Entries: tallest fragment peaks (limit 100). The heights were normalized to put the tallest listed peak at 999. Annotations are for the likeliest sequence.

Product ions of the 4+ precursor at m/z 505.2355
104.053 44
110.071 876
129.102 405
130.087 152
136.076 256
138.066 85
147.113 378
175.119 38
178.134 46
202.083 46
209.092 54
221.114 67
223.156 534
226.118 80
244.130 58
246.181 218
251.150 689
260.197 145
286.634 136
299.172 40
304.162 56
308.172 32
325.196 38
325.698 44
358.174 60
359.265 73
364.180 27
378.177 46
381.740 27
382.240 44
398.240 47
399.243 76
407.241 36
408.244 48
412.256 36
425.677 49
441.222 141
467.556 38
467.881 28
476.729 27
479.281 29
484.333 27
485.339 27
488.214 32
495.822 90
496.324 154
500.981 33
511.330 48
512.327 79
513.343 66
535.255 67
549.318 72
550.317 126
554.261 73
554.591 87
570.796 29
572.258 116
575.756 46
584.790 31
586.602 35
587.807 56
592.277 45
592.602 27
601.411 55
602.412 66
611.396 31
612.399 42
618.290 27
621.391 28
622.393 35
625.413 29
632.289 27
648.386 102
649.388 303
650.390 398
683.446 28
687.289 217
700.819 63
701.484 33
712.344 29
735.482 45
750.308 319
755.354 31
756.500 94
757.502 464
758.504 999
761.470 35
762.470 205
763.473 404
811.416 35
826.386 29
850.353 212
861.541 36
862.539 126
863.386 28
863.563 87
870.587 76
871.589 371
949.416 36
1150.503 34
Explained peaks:
ion	m/z
y1+	175.119
y2+	304.162
y3+	441.222
y3++	221.114
y4+	572.258
y4++	286.634
y5+	687.289
y6+	850.353
y6++	425.677
y7+	949.416
y9+	1150.503
y9++	575.756
y10++	632.289
y11++	700.819
y11+++	467.556
y13+++	554.261
y14+++	592.277
b2+	244.130
b3+	358.174
b5+	618.290
b6+	755.354
b6++	378.177
b9++	535.255
b10++	584.790
b2-H2O+	226.118
p-NH3++++	500.981
internal-PYHLSN	712.344
immonium M	104.053
immonium H	110.071
immonium Y	136.076
y13+++ 13C	554.591
Rank 1: DKNPYHLSNVYDMHER
Match confidence: very strong
Other candidates: none
Modifications: none; Matched intensity: 26%; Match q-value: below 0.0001; Protein: DUF983 domain-containing protein (Celly_0754, F0RCA9); Position in protein: 27-42; Order not fixed by the main ion series: D1-K2, P4-Y5, S8-N9
Probably mixed in: HLGVAAVIVK, 2+, precursor 503.83. Ions: y1+ 147.113, y2+ 246.181, b2+ 251.150, b3+ 308.172, y3+ 359.265, b4+ 407.241, b6+ 549.318, b7+ 648.386, y8+ 756.500, b8+ 761.470

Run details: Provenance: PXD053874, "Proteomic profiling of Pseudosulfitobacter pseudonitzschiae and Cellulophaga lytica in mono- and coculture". The study's record names Cellulophaga lytica and Pseudosulfitobacter pseudonitzschiae. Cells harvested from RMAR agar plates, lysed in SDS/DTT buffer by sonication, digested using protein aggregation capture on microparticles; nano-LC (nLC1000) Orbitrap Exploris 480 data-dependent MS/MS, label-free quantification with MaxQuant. Experimental condition: material: cells from agar colonies; medium: RMAR agar (1.2% agar). Digested with trypsin. Mass spectrometer Orbitrap Exploris 480, fragmentation HCD.